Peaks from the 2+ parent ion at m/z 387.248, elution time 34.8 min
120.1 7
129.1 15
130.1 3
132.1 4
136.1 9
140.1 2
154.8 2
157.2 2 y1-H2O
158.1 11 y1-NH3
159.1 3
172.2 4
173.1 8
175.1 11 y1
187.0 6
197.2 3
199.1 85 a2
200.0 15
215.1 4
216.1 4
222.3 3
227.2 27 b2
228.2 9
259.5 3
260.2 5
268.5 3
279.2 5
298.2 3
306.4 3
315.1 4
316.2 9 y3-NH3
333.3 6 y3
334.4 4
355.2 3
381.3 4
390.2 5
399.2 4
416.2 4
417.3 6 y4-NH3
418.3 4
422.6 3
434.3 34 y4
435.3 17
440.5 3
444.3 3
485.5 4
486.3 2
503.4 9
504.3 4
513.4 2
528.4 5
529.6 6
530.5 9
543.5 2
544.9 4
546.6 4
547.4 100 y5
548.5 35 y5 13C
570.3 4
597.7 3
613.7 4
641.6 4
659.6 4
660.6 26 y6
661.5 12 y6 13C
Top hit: LILTTGR - 70%; else ILLTTGR - 30%
Leucine and isoleucine cannot be told apart here.

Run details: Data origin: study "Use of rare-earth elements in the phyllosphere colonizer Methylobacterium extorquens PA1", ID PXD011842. Sample from Methylorubrum extorquens PA1. Sample details: strain: PA1; material: bacterial cells. Digested with trypsin. The peptide ions were fragmented by HCD; the mass spectrometer was Orbitrap Fusion. Fragment m/z values are accurate only to about 0.5.